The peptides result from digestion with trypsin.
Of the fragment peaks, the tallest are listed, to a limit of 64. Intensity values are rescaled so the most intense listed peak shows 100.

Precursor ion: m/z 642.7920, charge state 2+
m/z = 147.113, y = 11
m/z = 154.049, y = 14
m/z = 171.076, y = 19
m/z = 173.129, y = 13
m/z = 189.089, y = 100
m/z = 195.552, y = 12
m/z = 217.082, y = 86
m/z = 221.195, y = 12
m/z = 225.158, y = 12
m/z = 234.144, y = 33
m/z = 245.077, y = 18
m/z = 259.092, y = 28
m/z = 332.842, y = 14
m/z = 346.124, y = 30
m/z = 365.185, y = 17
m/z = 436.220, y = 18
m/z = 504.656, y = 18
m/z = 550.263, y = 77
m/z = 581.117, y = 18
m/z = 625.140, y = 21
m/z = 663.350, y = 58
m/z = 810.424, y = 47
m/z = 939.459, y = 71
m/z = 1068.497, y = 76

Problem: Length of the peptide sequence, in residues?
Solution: 11 residues long.

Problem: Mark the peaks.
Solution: 147.113 is y1; 234.144 is y2; 365.185 is y3; 436.220 is y4; 550.263 is y5; 663.350 is y6; 810.424 is y7; 939.459 is y8; 1068.497 is y9; 217.082 is b2; 346.124 is b3; 189.089 is a2; 259.092 is internal EE

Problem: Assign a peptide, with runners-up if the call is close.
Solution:
1. SEEEFINAMSK - high